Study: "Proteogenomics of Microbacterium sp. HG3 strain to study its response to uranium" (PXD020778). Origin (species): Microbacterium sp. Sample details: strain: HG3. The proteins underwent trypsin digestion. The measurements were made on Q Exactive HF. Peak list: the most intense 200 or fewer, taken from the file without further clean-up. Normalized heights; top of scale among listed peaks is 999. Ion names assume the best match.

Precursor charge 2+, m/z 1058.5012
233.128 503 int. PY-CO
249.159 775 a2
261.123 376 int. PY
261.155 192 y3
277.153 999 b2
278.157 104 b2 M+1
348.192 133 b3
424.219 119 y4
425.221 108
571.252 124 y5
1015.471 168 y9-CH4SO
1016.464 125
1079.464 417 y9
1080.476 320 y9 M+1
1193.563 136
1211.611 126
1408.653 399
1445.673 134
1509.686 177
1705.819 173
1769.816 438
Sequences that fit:
- YLAPYTGSAIGQHWM(ox)YGGK - strong, 90%
Modified residues: oxidation on M15
Elemental formula: C98H138N24O27S
Calculated monoisotopic mass: 2114.9884 Da
Precursor mass error: -0.3 ppm
Backbone bonds with an ion: 6 of 18
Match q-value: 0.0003
Stretches of unproven order: Y1-L2, P4-I10, G11-W14, G17-K19